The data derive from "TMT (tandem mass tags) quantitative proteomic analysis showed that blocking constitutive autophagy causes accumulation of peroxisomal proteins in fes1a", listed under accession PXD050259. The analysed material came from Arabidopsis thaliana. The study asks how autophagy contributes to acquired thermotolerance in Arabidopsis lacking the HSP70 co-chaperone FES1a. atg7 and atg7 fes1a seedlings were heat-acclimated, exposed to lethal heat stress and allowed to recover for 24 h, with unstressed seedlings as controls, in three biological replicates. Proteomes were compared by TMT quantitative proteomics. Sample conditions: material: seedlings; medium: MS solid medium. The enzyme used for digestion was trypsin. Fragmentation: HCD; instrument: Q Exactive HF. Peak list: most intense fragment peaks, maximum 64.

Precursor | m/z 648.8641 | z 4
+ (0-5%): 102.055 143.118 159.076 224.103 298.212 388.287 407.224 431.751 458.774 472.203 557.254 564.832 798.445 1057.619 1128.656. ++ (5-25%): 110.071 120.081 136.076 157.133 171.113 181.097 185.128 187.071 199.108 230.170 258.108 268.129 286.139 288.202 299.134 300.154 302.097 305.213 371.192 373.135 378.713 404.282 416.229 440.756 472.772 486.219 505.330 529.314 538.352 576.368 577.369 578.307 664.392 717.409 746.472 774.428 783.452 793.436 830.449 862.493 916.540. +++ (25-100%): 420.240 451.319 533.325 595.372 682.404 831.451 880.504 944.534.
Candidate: (tmtpro)-DIPSGGIIALADADVPTSGSK(tmtpro) (secure)
Precursor error: -1.2 ppm
Matched intensity: 76%
Backbone bonds with an ion: 14 of 20
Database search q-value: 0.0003
Precursor neutral mass: 2591.427 Da
Peaks accounted for: y1 at 451.319, y2 at 538.352, y3 at 595.372, y4 at 682.404, y5 at 783.452, y6 at 880.504, y6++ at 440.756, b1 at 420.240, b2 at 533.325, b4 at 717.409, b5 at 774.428, b6 at 831.451, b7 at 944.534, b8 at 1057.619, b9 at 1128.656, y4-H2O at 664.392, y6-H2O at 862.493, y6-H2O++ at 431.751, a2 at 505.330, a7 at 916.540, internal GI-CO at 143.118, internal IA-CO at 157.133, internal AD-CO at 159.076, internal GI at 171.113, internal PT-H2O at 181.097, internal IA at 185.128, internal AD at 187.071, internal PT at 199.108, internal ADA at 258.108, internal ADV at 286.139, internal IIA at 298.212, internal PSGG at 299.134, internal LAD at 300.154, internal DAD at 302.097, internal ALAD at 371.192, internal ADAD at 373.135, whole tag at 305.213